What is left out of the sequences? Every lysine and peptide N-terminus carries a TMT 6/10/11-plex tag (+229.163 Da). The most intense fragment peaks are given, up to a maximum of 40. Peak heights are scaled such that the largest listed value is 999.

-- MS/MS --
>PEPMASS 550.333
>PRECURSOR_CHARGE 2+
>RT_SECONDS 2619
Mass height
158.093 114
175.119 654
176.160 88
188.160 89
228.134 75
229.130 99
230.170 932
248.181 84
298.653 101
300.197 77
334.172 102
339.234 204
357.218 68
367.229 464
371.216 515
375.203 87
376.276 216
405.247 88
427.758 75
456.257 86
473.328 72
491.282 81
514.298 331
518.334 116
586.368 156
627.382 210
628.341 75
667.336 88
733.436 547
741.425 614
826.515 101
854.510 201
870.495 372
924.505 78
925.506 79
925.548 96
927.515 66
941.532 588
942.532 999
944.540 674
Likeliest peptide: HFLNLAR (99%)
Mods: only the fixed ones | Calculated mass: 1098.6501 Da | Cleavages seen: 6 of 6 | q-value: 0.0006 | Taxon: Drosophila melanogaster | Neutral mass: 1098.651 Da
Identified fragments: 158.093 y1-NH3 | 175.119 y1 | 228.134 int. LN | 229.130 y2-NH3 | 230.170 tag ion | 339.234 a1 | 367.229 b1 | 371.216 b4++ | 375.203 int. FLN | 427.758 b5++ | 456.257 y4-NH3 | 514.298 b2 | 586.368 y5 | 627.382 b3 | 733.436 y6 | 741.425 b4 | 826.515 a5 | 854.510 b5 | 925.548 b6

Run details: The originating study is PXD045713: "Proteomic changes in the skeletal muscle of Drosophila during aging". The sample was sourced from Drosophila melanogaster. The sample: run type: fraction series; strain: w1118; material: thorax (skeletal muscle), male; mixed conditions: age 1 week and 8 weeks; fraction: 13. The sample was digested using trypsin. The peptide ions were fragmented by HCD; the mass spectrometer was Orbitrap Fusion.